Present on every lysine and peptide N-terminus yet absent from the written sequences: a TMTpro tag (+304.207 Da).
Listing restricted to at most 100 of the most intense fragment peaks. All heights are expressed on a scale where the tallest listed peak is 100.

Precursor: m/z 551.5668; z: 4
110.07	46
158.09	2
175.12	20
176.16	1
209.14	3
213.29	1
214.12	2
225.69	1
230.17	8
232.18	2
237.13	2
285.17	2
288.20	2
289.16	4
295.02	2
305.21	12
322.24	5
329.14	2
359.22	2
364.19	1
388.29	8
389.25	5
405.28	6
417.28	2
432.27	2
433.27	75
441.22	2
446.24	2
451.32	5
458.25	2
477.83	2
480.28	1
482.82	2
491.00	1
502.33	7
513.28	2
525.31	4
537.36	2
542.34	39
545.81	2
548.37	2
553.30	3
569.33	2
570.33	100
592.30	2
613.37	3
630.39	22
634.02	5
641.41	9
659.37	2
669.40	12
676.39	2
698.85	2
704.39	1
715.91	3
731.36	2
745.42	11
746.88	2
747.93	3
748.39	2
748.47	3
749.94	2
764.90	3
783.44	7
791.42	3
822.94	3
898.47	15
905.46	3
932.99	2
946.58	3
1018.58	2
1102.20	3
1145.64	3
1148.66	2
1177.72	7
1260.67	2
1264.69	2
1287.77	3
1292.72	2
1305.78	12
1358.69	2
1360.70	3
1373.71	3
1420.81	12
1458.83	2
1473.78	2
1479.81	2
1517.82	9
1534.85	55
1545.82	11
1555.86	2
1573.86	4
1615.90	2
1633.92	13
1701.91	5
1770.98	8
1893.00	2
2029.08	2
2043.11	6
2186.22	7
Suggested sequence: QHVNDQKDQLTLR (confident, 99%)
Calculated mass: 2202.2366 Da
Intensity explained: 76%
Cleavages seen: 12 of 12
Protein: Cingulin (Cgn, P59242)
Residues: 1082-1094
Protein's organism: Mus musculus
Neutral mass: 2202.238 Da
Stretches of unproven order: none
Peak labels: H immonium 110.07, y1-NH3 158.09, y1 175.12, int(HV-CO) 209.14, int(VN) 214.12, int(HV) 237.13, y2 288.20, intact tag 305.21, int(VND) 329.14, y3 389.25, a1 405.28, b1 433.27, b5-NH3²⁺ 441.22, y4 502.33, a2 542.34, b2-NH3 553.30, b2 570.33, y5-NH3 613.37, y5 630.39, a3 641.41, b3 669.40, int(DQK) 676.39, y6 745.42, b4 783.44, int(DQKD) 791.42, b5 898.47, y7 1177.72, y8-H2O 1287.77, y8 1305.78, y9 1420.81, b7 1458.83, y10-NH3 1517.82, y10 1534.85, b8 1573.86, y11-H2O 1615.90, y11 1633.92, b9 1701.91, y12 1770.98

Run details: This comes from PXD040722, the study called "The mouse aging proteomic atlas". Origin (species): Mus musculus. Tissue pulverised in liquid nitrogen; whole-tissue lysate in Laemmli buffer or low-soluble fraction after SDS/water washes; S-Trap trypsin digestion, TMT16plex labelling, high-pH RP fractionation; nano-LC C18 on Orbitrap Fusion Lumos, positive DDA. Sample conditions: strain: C57BL/6J; genotype: wild type; mixed in run: ages 6, 15, 24 and 30 months. The protease used was trypsin. The instrument was Orbitrap Fusion Lumos.